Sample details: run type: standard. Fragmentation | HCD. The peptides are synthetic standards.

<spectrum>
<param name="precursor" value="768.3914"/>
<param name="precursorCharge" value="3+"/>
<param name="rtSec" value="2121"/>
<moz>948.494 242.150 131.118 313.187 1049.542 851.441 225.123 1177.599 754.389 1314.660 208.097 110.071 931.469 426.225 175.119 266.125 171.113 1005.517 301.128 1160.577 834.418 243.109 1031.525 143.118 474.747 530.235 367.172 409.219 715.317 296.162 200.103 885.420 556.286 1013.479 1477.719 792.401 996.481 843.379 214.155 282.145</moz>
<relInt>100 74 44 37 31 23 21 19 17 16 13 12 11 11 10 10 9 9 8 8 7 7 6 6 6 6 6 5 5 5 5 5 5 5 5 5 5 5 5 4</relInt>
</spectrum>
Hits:
* LQAVANQTYHQTPPPTFSFR (near certain, 99%)
Modified residues: none | Formula: C105H155N29O30 | Calculated monoisotopic mass: 2302.1495 Da | Error: +1.3 ppm | Share of listed intensity explained: 82% | Bonds covered: 12 of 19 | Neutral mass: 2302.152 Da | Stretches of unproven order: L1-Q2, V4-T8, P15-T16, S18-F19
Identified fragments: y1 at 175.119 | y3 at 409.219 | y4 at 556.286 | y6 at 754.389 | y7 at 851.441 | y7²⁺ at 426.225 | y8 at 948.494 | y8²⁺ at 474.747 | y9 at 1049.542 | y10 at 1177.599 | y11 at 1314.660 | y12 at 1477.719 | b2 at 242.150 | b3 at 313.187 | y7-NH3 at 834.418 | y8-NH3 at 931.469 | y10-NH3 at 1160.577 | b2-NH3 at 225.123 | b3-NH3 at 296.162 | a2 at 214.155 | internal AV-CO at 143.118 | internal AV at 171.113 | internal QA at 200.103 | internal NQ at 243.109 | internal HQ at 266.125 | internal YH at 301.128 | internal HQT at 367.172 | internal QTYH at 530.235 | H immonium at 110.071